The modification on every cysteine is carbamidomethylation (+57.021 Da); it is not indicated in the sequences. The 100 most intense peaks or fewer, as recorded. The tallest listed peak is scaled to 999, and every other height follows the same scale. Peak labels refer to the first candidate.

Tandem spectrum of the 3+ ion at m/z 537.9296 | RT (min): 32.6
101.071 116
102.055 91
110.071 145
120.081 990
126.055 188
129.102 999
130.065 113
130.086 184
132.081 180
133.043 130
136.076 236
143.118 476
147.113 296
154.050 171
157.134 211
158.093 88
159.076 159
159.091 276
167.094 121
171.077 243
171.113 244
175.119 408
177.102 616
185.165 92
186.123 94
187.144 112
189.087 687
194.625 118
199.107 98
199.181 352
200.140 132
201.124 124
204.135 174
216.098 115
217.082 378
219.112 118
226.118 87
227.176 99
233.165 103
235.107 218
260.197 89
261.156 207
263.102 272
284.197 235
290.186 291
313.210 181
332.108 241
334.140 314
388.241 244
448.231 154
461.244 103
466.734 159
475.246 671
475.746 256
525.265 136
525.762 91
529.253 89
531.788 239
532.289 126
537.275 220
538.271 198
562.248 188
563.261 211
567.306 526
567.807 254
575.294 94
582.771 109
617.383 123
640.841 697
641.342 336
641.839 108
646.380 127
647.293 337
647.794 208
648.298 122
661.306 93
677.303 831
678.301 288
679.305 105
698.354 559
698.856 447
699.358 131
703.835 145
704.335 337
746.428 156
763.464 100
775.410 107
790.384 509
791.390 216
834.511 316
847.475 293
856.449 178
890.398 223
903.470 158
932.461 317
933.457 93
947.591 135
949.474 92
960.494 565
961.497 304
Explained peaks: no ion series assigned
Best match: no confident match
Observed mass: 1610.767 Da

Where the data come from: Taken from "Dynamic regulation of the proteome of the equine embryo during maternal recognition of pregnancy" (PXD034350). Sample origin: Equus caballus. The peptides result from digestion with trypsin. Which instrument and fragmentation? Q Exactive HF and HCD.